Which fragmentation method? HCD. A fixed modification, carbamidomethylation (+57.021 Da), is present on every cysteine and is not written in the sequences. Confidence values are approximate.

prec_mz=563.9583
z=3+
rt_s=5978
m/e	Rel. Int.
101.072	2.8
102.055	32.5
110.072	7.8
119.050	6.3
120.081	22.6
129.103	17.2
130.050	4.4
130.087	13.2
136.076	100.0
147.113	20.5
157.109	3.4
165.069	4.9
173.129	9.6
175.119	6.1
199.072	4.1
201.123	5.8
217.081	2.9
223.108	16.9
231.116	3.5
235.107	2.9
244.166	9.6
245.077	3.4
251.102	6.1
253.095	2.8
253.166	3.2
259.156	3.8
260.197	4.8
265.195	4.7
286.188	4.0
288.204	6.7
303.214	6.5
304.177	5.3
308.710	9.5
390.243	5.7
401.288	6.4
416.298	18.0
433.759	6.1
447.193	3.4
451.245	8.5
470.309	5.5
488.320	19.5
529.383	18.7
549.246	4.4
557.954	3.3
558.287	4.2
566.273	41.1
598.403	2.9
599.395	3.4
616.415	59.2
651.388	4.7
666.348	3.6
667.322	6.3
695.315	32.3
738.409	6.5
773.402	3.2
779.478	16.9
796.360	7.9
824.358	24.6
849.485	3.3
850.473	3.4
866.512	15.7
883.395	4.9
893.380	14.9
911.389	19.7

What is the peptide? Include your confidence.
RFFDEESYSLLRK
Confidence: almost certain, 99%

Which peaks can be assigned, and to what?
102.06 = imm E | 120.08 = imm F | 129.10 = y1-18 | 130.09 = y1-17 | 136.08 = imm Y | 147.11 = y1 | 173.13 = int. SL-28 | 199.07 = int. ES-18 | 201.12 = int. SL | 217.08 = int. ES | 223.11 = int. SY-28 | 245.08 = int. DE | 251.10 = int. SY | 265.20 = y4^2 | 286.19 = y2-17 | 303.21 = y2 | 304.18 = b2 | 308.71 = y5^2 | 390.24 = y6^2 | 416.30 = y3 | 433.76 = y7^2 | 447.19 = b7-18^2 | 451.25 = b3 | 470.31 = int. SLLR | 529.38 = y4 | 549.25 = b4-17 | 557.95 = precursor-18^3 | 558.29 = precursor-17^3 | 566.27 = b4 | 598.40 = y5-18 | 616.42 = y5 | 667.32 = a5 | 695.32 = b5 | 779.48 = y6 | 796.36 = a6 | 824.36 = b6 | 849.49 = y7-17 | 866.51 = y7 | 883.40 = a7 | 893.38 = b7-18 | 911.39 = b7

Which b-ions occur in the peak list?
b2, b3, b4, b5, b6 and b7.